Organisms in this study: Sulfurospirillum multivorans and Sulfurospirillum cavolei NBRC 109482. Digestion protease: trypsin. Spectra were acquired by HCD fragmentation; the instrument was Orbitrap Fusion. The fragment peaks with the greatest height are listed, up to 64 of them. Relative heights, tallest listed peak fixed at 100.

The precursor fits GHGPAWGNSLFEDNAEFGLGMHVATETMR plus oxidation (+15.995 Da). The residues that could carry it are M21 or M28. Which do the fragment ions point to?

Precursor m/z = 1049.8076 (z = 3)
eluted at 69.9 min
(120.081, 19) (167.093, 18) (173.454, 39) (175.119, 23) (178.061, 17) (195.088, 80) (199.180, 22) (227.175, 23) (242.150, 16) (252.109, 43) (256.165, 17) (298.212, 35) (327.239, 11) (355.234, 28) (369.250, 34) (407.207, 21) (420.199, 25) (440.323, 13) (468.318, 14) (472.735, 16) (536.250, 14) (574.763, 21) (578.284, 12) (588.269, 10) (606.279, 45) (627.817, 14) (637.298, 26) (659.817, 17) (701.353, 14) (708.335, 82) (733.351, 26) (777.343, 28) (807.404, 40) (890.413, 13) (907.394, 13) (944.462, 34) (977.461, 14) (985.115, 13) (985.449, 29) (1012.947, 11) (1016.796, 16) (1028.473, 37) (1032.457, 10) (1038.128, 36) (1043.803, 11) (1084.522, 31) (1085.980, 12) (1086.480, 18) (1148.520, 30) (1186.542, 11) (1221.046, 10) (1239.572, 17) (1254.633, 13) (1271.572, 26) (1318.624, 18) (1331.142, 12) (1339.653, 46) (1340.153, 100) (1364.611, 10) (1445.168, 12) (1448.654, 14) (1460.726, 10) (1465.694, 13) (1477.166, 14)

The ions y6 at 708.335, y7 at 807.404 and y8 at 944.462 fit M21 and not M28. It is on M21, making the peptide GHGPAWGNSLFEDNAEFGLGM[Oxidation]HVATETMR.

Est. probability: 99%
Identified fragments: 708.34: y6, 195.09: b2, 606.28: b6, 252.11: b3, 807.40: y7, 1028.47: precursor-CH4SO^3+, 944.46: y8, 1084.52: y10-CH4SO, 1148.52: y10, 985.45: y27^3+ 13C, 777.34: b8, 1271.57: y23^2+, 637.30: y5, 733.35: y13^2+, 420.20: b5, 175.12: y1, 574.76: y10^2+, 407.21: y3, 120.08: imm. F, 167.09: a2, 1318.62: y12, 1086.48: y19^2+ 13C, 659.82: y12^2+, 1239.57: y23-CH4SO^2+, 472.74: y8^2+, 701.35: y13-CH4SO^2+, 977.46: b10, 1477.17: y27^2+, 536.25: y4, 1448.65: y26^2+, 627.82: y12-CH4SO^2+, 1254.63: y12-CH4SO, 1465.69: y13, 890.41: y16^2+, 985.12: y27^3+, 578.28: a6, 1445.17: y27-CH4SO^2+, 1085.98: y19^2+, 1043.80: precursor-H2O^3+, 1364.61: y24^2+, 588.27: b6-H2O